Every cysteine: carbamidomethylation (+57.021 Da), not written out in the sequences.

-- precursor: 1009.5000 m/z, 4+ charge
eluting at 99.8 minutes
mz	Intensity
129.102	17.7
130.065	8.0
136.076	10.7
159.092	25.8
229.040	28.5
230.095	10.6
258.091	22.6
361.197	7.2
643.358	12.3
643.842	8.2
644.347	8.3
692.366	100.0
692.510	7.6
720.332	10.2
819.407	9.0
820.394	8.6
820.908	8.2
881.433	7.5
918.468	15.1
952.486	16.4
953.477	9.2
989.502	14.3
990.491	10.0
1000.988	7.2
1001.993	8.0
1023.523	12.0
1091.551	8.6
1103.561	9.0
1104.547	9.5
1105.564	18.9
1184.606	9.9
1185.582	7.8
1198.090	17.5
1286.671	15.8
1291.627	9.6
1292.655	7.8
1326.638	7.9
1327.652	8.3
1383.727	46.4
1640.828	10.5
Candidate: KFPAAQPPDPNQPAKIETDYWPCPPSLAVVETEWR - 90%
Precursor error: +0.9 ppm
Share of listed intensity explained: 67%
Backbone bonds with an ion: 13 of 34
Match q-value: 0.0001
From protein: Dematin (DMTN, Q08495)
Organism: Homo sapiens
Neutral mass: 4033.971 Da
Order not fixed by the main ion series: K1-Q6, P7-D9, P10-Q12, P13-T18, Y20-W21, P22-C23, P25-L27, E31-E33, W34-R35
Peak assignments: {"y2": 361.20, "y5": 720.33, "y6": 819.41, "y7": 918.47, "y8": 989.50, "y11": 1286.67, "y11++": 643.84, "y12": 1383.73, "y12++": 692.37, "y14": 1640.83, "y14++": 820.91, "b6": 643.36, "b9": 952.49, "b12": 1291.63, "b18+++": 644.35, "b19++": 1023.52, "b21++": 1198.09, "b23++": 1326.64, "internal-PC-CO": 230.10, "internal-PC": 258.09, "Imm-Y": 136.08, "Imm-W": 159.09}

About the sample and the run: The sample comes from Homo sapiens. Conditions of this sample: material: frontal cortex; clinical group: Alzheimer's disease. The proteins were cleaved with Lys-N. Acquired on Orbitrap Eclipse with HCD.